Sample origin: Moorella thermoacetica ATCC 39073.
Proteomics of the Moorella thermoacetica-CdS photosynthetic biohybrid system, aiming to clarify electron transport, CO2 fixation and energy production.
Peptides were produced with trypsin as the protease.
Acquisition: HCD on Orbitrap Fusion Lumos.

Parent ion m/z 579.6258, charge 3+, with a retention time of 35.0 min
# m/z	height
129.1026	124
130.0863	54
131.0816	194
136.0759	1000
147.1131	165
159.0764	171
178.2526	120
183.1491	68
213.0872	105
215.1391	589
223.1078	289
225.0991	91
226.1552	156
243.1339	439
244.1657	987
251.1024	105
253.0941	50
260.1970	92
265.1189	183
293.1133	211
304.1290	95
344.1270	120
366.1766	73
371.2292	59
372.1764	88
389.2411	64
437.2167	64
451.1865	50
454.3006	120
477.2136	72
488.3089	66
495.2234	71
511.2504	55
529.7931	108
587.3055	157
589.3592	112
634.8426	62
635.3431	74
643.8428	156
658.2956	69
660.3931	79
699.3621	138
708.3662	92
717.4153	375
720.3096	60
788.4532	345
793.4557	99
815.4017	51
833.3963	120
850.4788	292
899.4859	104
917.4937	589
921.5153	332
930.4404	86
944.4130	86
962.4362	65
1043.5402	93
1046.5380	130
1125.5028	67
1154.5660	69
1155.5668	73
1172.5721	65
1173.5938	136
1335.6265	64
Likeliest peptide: ASYEIN[Deamidated]HAGPNQPIPK [very strong]
Chemical formula: C77H117N21O25 | Calculated mass: 1735.8529 Da | Mass error: +1.5 ppm | Intensity explained: 65%
Peak identities: 147.1131 y1; 244.1657 y2; 454.3006 y4; 793.4557 y7; 850.4788 y8; 921.5153 y9; 529.7931 y10++; 1173.5938 y11; 587.3055 y11++; 643.8428 y12++; 708.3662 y13++; 159.0764 b2; 451.1865 b4; 944.4130 b9; 129.1026 y1-H2O; 130.0863 y1-NH3; 226.1552 y2-H2O; 699.3621 y13-H2O++; 304.1290 b3-H2O; 131.0816 a2; 215.1391 int EI-CO; 223.1078 int SY-CO; 225.0991 int N[Deamidated]H-CO; 243.1339 int EI; 251.1024 int SY; 253.0941 int N[Deamidated]H; 265.1189 int YE-CO; 293.1133 int YE; 366.1766 int IN[Deamidated]H; 437.2167 int IN[Deamidated]HA; 495.2234 int EIN[Deamidated]H; 136.0759 Imm-Y